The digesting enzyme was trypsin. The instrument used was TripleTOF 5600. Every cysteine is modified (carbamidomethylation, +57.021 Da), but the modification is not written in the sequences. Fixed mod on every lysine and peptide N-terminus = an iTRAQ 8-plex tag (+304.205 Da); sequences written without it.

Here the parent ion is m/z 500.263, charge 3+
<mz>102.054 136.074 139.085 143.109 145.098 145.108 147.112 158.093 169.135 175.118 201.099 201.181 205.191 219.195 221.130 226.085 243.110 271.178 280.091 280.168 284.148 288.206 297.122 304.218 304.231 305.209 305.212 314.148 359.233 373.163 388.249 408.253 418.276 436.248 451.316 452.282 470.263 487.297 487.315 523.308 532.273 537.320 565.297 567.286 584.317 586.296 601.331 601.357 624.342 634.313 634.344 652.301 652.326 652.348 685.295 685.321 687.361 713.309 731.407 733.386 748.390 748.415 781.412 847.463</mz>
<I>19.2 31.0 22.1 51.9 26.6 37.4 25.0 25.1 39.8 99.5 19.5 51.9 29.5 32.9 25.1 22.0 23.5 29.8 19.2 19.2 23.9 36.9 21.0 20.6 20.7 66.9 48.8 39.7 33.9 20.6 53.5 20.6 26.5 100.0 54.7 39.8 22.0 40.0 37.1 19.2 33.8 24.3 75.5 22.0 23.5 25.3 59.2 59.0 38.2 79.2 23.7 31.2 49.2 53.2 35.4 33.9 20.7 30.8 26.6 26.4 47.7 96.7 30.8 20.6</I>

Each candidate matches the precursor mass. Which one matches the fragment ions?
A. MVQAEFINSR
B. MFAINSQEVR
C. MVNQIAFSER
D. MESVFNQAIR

Option D, MESVFNQAIR.

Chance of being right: 0.90
Fragment assignments: 436.248 b1; 175.118 y1; 748.415 y6; 634.313 b3-H2O; 565.297 b2; 601.331 y5; 652.326 b3; 305.212 whole tag; 487.297 y4; 624.342 a3; 288.206 y2; 359.233 y3; 532.273 y9²⁺; 271.178 y2-NH3; 733.386 b4-H2O; 158.093 y1-NH3; 584.317 y5-NH3; 470.263 y4-NH3; 408.253 a1; 847.463 y7; 102.054 Imm-E